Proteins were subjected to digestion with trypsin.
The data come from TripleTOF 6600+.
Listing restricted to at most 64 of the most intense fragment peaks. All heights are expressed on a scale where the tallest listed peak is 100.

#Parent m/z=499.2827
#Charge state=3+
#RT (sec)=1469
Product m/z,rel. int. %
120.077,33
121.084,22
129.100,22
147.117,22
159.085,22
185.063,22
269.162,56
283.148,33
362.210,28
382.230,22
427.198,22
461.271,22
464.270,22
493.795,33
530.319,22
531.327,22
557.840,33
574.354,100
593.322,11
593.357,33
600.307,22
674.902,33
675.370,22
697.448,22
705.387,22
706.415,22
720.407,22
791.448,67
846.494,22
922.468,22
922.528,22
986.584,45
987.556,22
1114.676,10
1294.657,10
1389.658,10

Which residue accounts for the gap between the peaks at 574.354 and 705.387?
gap=131.033; residue=methionine (M); residue mass=131.040

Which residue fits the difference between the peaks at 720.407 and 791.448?
The gap comes to 71.041. The residue that fits is alanine (A), residue mass 71.037.

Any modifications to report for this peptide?
No reportable modification.

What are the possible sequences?
FYAKPLAMLVTNK
Est. probability: 99%

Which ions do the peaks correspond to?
[(362.210, "y3"), (461.271, "y4"), (574.354, "y5"), (705.387, "y6"), (986.584, "y9"), (493.795, "y9(2+)"), (1114.676, "y10"), (557.840, "y10(2+)"), (593.357, "y11(2+)"), (720.407, "b6"), (791.448, "b7"), (922.468, "b8"), (675.370, "b12(2+)"), (283.148, "a2")]

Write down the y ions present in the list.
y3, y4, y5, y6, y9, y10 and y11.

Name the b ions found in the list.
b6, b7, b8 and b12.

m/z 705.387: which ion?
Assignment for m/z 705.387: y6, i.e. the last 6 residues (MLVTNK), charge 1+.